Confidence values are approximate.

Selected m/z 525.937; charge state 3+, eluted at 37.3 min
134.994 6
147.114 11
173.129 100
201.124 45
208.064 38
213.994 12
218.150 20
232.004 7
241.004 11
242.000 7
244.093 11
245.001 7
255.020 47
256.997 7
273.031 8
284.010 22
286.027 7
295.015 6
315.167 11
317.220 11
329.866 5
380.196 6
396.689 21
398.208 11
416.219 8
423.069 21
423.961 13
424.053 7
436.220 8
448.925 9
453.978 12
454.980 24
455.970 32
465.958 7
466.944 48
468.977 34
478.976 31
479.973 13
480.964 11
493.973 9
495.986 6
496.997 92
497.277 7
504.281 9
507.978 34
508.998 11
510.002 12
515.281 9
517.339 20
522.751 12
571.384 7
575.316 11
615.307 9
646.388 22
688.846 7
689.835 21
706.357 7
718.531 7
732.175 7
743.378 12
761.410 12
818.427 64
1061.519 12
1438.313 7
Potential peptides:
1) SIGSAVDQGN(+0.98)ESIVAK (firm)
Molecular formula: C65H110N18O27; Explained intensity: 33%; Bond coverage: 10 of 15; Source protein: Rac GTPase-activating protein 1 (RACGAP1, Q9H0H5); Position in protein: 203-218; Protein's organism: Homo sapiens; Precursor neutral mass: 1574.789 Da
Interpreted peaks: 147.114 -> y1, 218.150 -> y2, 317.220 -> y3, 517.339 -> y5, 646.388 -> y6, 761.410 -> y7, 818.427 -> y8, 1061.519 -> y10, 201.124 -> b2, 416.219 -> b5, 515.281 -> b6, 522.751 -> y10-17^2+, 398.208 -> b5-18, 497.277 -> b6-18, 173.129 -> a2, 315.167 -> internal-GSAV

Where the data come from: Organism of origin: Homo sapiens. For digestion, trypsin was used. The experiment used HCD for fragmentation.